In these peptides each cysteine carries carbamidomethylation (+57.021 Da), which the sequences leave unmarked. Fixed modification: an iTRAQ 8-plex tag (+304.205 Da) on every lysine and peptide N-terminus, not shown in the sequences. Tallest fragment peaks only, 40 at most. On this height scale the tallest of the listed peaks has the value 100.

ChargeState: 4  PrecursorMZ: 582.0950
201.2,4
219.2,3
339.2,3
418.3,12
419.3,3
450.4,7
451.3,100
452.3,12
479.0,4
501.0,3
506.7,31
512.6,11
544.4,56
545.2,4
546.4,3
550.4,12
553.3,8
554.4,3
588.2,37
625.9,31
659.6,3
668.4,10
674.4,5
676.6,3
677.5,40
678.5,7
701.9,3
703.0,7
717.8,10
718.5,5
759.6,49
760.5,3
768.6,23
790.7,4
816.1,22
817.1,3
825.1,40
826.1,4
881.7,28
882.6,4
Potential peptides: {"IPEHDLDPNVTIILK": "99%"}
Modifications: only the fixed ones | Chemical formula: C92[13C]14H177N25[15N]2O30 | Calculated monoisotopic mass: 2324.3565 Da | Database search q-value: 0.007 | Order not shown by the fragments: P2-P8
Fragment ions: 418.3 (b1+); 419.3 (b1+ isotope); 451.3 (y1+); 452.3 (y1+ isotope); 553.3 (y7++); 668.4 (b9++); 677.5 (y3+); 678.5 (y3+ isotope); 717.8 (b10++); 759.6 (b11-H2O++); 768.6 (b11++); 790.7 (y4+); 816.1 (b12-H2O++); 825.1 (b12++); 881.7 (b13++)

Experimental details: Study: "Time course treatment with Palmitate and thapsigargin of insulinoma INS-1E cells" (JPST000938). Species of origin: Rattus rattus. Sample details: material: INS-1E insulinoma cells; strain: INS-1E. The peptides result from digestion with trypsin. Recorded with CID fragmentation (instrument: LTQ Orbitrap Velos). Fragment masses are of low resolution, good to about 0.5 m/z.